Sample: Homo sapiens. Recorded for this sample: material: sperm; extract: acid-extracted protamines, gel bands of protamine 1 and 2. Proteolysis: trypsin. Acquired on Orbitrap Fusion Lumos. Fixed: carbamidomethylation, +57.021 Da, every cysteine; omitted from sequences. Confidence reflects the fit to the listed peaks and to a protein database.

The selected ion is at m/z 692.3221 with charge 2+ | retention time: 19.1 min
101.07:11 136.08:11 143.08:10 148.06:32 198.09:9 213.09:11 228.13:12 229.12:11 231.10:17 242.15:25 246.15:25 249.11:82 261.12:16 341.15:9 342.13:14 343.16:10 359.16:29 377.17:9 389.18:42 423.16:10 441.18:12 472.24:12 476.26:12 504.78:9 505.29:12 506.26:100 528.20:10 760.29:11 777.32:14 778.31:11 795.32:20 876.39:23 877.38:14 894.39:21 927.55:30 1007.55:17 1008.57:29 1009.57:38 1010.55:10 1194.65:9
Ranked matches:
1) QGGSQSSYVLQTE	90%
Error: -1.3 ppm | Matched intensity: 42% | Cleavages seen: 5 of 12 | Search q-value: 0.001 | Measured neutral mass: 1382.630 Da | Residues the ladder does not order: Q1-Y8
Fragment matches:
101.07 11 a1
136.08 11 immonium Y
143.08 10 ?
148.06 32 y1
198.09 9 ?
213.09 11 ?
228.13 12 ?
229.12 11 ?
231.10 17 y2-H2O
242.15 25 internal LQ
246.15 25 ?
249.11 82 y2
261.12 16 ?
341.15 9 ?
342.13 14 ?
343.16 10 ?
359.16 29 y3-H2O
377.17 9 y3
389.18 42 ?
423.16 10 ?
441.18 12 b5-NH3
472.24 12 y4-H2O
476.26 12 ?
504.78 9 ?
505.29 12 ?
506.26 100 ?
528.20 10 b6-NH3
760.29 11 ?
777.32 14 b8-H2O
778.31 11 ?
795.32 20 b8
876.39 23 b9-H2O
877.38 14 b9-NH3
894.39 21 b9
927.55 30 ?
1007.55 17 ?
1008.57 29 ?
1009.57 38 ?
1010.55 10 ?
1194.65 9 ?